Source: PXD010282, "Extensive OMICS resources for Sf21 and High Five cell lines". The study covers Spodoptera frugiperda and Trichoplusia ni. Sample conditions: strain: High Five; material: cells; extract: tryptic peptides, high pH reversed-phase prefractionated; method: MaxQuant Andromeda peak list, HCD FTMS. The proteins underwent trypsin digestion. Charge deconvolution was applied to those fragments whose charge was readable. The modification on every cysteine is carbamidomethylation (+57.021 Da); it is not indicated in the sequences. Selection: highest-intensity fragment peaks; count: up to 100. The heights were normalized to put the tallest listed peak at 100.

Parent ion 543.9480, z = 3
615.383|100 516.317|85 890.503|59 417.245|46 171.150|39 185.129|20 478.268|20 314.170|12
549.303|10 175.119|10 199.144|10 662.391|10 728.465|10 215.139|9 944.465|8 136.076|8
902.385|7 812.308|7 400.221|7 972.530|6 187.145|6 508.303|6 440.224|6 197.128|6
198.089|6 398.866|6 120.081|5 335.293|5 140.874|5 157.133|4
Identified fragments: [(175.119, "y1 +R"), (417.245, "y3 +LE"), (516.317, "y4 +V"), (615.383, "y5 +V"), (728.465, "y6 +I"), (972.530, "y8 +DE"), (902.385, "b8"), (400.221, "y3-NH3"), (478.268, "y8-NH3++"), (215.139, "a2"), (171.150, "int VV-CO"), (199.144, "int VV")]
Peptide call: ELQSAEDEIVVLER, probability 90%
Mass error: -2.2 ppm; Share of listed intensity explained: 65%; Backbone bonds with an ion: 6 of 13; From protein: Septin-interacting protein 1 isoform X1 (LOC113499150, A0A7E5W442); Protein positions: 317-330; Organism: Trichoplusia ni; Order not fixed by the main ion series: E1-E6, D7-E8, L12-E13